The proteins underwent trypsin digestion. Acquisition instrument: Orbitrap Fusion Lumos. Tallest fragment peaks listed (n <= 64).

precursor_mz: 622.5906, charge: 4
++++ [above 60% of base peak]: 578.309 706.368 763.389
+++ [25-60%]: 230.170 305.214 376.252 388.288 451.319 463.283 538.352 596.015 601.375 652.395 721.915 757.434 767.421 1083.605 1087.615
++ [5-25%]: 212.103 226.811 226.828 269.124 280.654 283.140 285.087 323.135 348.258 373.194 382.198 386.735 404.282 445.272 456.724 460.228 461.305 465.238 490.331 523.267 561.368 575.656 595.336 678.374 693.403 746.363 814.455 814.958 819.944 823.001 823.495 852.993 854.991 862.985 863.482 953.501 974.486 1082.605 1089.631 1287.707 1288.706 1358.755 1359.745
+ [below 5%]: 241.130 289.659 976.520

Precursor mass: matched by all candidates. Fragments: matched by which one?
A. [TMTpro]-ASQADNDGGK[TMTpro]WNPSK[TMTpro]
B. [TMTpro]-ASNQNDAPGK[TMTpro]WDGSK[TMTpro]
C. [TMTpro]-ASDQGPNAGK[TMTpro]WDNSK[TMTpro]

Pick C, [TMTpro]-ASDQGPNAGK[TMTpro]WDNSK[TMTpro]. The number of matched b and y ions is 4 for A, 5 for B and 17 for C.

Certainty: confident, 99%
Peak assignments: y1 = 451.319; y2 = 538.352; y3 = 652.395; y4 = 767.421; y5 = 953.501; y6²⁺ = 693.403; y7²⁺ = 721.915; y8²⁺ = 757.434; y9²⁺ = 814.455; y10²⁺ = 862.985; y10³⁺ = 575.656; b1 = 376.252; b2 = 463.283; b3 = 578.309; b4 = 706.368; b5 = 763.389; b7 = 974.486; b2-H2O = 445.272; b5-NH3 = 746.363; a1 = 348.258; a4 = 678.374; internal-PN = 212.103; internal-GPN = 269.124; internal-QGP = 283.140; internal-GK[TMTpro] = 490.331; internal-AGK[TMTpro] = 561.368; tag ion = 305.214; y9²⁺ 13C = 814.958; y10²⁺ 13C = 863.482